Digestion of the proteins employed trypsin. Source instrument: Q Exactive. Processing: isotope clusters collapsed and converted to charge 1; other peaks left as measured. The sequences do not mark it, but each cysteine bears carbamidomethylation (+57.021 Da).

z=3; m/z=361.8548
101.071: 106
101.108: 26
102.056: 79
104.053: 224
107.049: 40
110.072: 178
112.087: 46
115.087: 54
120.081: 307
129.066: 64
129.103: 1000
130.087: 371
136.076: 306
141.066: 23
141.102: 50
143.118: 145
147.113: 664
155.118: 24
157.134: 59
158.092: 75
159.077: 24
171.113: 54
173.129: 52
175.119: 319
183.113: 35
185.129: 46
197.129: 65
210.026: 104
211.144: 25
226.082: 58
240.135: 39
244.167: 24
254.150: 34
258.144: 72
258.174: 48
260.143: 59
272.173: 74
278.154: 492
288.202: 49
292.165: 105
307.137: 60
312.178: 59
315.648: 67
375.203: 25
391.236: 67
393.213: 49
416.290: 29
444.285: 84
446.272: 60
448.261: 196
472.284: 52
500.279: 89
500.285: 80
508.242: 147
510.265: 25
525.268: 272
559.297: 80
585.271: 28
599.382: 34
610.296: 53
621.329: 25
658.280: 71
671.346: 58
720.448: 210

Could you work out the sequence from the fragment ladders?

Precursor (3+) at m/z 361.8548: neutral mass 1082.543 Da.

Beginning at water plus a proton (19.018), read the y ions from the C-terminus:
y1 147.113: +128.095 = K
y2 278.154: +131.041 = M
y3 391.236: +113.082 = L/I
y4 448.261: +57.025 = G
Remaining mass between the last y ion and MH+: 635.29 = a gap of unknown composition

In the b series, reading runs from the N-terminus and begins at a proton (1.007):
b2 292.165: +291.158 = perhaps K + Y (order unknown)
b3 393.213: +101.048 = T
b4 508.242: +115.029 = D

b 508.242 plus y 448.261 differs from the neutral mass plus two protons by 128.05 = Q

Putting the steps together: (291.158 Da)TDQGLMK. This is not a full sequence. Each L may be isoleucine.

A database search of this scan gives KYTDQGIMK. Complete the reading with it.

Gap 291.158 -> KY (291.158)
Whole peptide: calculated 1082.543 Da, measured 1082.543.

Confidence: almost certain
Interpreted peaks: 147.113 (y1), 278.154 (y2), 391.236 (y3), 448.261 (y4), 292.165 (b2), 393.213 (b3), 508.242 (b4), 129.103 (y1-H2O), 130.087 (y1-NH3), 260.143 (y2-H2O), 559.297 (y5-NH3), 375.203 (b3-H2O), 101.108 (a1), 101.071 (immonium Q), 104.053 (immonium M), 136.076 (immonium Y)